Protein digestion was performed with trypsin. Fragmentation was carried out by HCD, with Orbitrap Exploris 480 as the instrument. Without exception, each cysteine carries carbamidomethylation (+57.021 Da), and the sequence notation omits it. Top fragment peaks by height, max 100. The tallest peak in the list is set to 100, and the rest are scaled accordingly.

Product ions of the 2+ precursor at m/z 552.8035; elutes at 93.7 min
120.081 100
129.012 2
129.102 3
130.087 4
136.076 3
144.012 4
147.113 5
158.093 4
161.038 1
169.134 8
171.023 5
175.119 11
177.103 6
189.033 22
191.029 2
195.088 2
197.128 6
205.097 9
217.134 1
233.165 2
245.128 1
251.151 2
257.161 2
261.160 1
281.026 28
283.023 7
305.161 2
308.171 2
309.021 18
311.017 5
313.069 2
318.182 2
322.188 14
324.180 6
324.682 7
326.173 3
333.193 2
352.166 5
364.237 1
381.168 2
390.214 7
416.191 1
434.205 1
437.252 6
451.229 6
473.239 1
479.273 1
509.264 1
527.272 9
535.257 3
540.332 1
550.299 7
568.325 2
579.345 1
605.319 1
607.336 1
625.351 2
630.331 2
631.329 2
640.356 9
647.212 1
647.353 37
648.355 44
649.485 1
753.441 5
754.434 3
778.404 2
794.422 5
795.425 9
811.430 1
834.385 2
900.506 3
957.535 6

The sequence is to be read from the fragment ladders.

Precursor neutral mass is 1103.592 Da (m/z 552.8035, charge state 2+).

y series (read from the C-terminus; start 19.018, water plus a proton):
y1 147.113: +128.095 = K
y2 333.193: +186.080 = W
y3 390.214: +57.021 = G
y4 527.272: +137.058 = H
y5 640.356: +113.084 = L/I
y6 753.441: +113.085 = L/I
y7 900.506: +147.065 = F
y8 957.535: +57.029 = G
From the last y ion up to MH+: 147.06 = F

b series, read from the N-terminus, beginning at a proton (1.007):
b2 205.097: +204.090 = a gap, perhaps F + G
b3 352.166: +147.069 = F

The matched peptide reads FGFLLHGWK and has a calculated mass of 1103.592 Da. The masses do not tell L from I, so that choice is not read from the ladders.

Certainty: 99%
Fragment matches:
immonium F	120.081
y1-H2O	129.102
y1-NH3	130.087
y1	147.113
a2	177.103
b2	205.097
LHG internal	308.171
GFL internal	318.182
y2	333.193
b3	352.166
LLH internal	364.237
HGW internal	381.168
y3	390.214
y8++	479.273
y4-H2O	509.264
y4	527.272
y5	640.356
y6	753.441
y7	900.506
y8	957.535